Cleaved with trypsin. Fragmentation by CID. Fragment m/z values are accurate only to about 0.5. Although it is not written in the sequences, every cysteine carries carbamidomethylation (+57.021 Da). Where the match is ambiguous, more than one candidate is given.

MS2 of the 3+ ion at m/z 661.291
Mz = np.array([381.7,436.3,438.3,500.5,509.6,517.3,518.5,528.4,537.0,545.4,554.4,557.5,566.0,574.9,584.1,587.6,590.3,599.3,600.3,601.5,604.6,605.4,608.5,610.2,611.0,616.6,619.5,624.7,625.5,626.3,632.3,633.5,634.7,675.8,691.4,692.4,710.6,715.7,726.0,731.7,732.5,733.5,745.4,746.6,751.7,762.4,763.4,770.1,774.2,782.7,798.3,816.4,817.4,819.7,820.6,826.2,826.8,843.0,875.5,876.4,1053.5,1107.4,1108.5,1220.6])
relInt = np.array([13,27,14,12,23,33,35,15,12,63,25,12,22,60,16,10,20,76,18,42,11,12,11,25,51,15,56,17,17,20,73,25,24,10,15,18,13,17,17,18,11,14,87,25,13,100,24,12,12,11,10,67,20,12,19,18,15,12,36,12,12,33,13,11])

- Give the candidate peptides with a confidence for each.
  M[+15.9949]NSLQTEDTAIYYCTR, 0.99

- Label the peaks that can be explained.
  436.3: y3; 599.3: y4; 762.4: y5; 875.5: y6; 438.3: y6 2+; 590.3: b5; 691.4: b6; 518.5: b9 2+; 1107.4: b10; 554.4: b10 2+; 1220.6: b11; 611.0: b11 2+; 692.4: b12 2+; 774.2: b13 2+; 545.4: b10-H2O 2+; 600.3: y4 isotope; 763.4: y5 isotope; 876.4: y6 isotope; 1108.5: b10 isotope